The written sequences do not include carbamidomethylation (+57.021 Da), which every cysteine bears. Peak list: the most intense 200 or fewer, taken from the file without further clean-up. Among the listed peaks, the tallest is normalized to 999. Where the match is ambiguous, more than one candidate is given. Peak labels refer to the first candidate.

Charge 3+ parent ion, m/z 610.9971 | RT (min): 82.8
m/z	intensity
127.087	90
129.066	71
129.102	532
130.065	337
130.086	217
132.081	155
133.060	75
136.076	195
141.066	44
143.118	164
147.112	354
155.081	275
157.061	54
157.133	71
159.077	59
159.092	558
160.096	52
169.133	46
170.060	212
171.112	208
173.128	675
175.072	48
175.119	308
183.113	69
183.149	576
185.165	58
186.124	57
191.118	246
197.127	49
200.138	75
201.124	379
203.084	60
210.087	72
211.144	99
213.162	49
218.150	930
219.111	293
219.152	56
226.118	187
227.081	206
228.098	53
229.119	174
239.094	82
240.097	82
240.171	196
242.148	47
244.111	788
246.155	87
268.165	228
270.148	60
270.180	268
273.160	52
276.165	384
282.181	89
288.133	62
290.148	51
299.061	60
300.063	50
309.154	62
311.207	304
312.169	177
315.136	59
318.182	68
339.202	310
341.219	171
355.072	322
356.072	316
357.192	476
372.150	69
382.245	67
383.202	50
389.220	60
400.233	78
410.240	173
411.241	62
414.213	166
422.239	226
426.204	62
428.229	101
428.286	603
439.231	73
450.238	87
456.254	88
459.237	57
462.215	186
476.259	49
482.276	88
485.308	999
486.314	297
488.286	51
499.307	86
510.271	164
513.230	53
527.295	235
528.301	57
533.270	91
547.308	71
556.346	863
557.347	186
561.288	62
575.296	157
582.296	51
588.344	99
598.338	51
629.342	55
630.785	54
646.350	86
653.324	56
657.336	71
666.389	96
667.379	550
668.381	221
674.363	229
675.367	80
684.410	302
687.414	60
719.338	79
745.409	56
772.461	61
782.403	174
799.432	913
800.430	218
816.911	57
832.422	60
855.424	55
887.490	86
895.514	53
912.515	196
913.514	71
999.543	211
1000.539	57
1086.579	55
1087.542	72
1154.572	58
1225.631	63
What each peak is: 147.112 y1+ +K | 218.150 y2+ +A | 428.286 y4+ +PI | 485.308 y5+ +G | 556.346 y6+ +A | 684.410 y7+ +Q | 799.432 y8+ +D | 912.515 y9+ +L | 999.543 y10+ +S | 1086.579 y11+ +S | 244.111 b2+ +WG | 357.192 b3+ +I | 456.254 b4+ +V | 527.295 b5+ +A | 674.363 b6+ +F | 745.409 b7+ +A | 832.422 b8+ +S | 129.102 y1-H2O+ | 130.086 y1-NH3+ | 200.138 y2-H2O+ | 201.124 y2-NH3+ | 667.379 y7-NH3+ | 782.403 y8-NH3+ | 127.087 int(GP-CO) | 129.066 int(AG) | 141.066 int(AS-H2O) | 143.118 int(GI-CO) | 155.081 int(GP) | 157.061 int(SS-H2O) | 159.077 int(AS) | 171.112 int(GI) | 175.072 int(SS) | 183.149 int(PI-CO) | 185.165 int(IV-CO) | 191.118 int(AF-CO) | 211.144 int(PI) | 213.162 int(IV) | 219.111 int(AF) | 226.118 int(AGP) | 229.119 int(LD) | 268.165 int(GPI) | 270.180 int(GIV) | 282.181 int(PIA) | 290.148 int(AFA) | 318.182 int(VAF) | 339.202 int(AGPI) | 341.219 int(GIVA) | 372.150 int(DQAG) | 389.220 int(VAFA) | 159.092 W immonium | 160.096 W immonium 13C | 219.152 y2+ 13C | 486.314 y5+ 13C | 528.301 b5+ 13C | 557.347 y6+ 13C | 668.381 y7-NH3+ 13C | 675.367 b6+ 13C | 800.430 y8+ 13C | 913.514 y9+ 13C | 1000.539 y10+ 13C
ID: WGIVAFASSLDQAGPIAK (99%)
Mods: none; Mass error: +1.0 ppm; Bond coverage: 15 of 17; Protein match: Glutamyl-tRNA(Gln) amidotransferase subunit A (gatA, N0B8T7); Location: 211-228; Neutral mass: 1829.969 Da; Residues whose order the peaks leave open: W1-G2, P15-I16

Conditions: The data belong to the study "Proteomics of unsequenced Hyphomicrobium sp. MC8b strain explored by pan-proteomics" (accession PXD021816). The sample material stems from Hyphomicrobium sp. MC8b. The sample: strain: MC8b; material: cells; medium: mineral minimal medium; time: exponential phase; genome: PRJEB40967. The protease here was trypsin. The spectra were recorded on Q Exactive HF.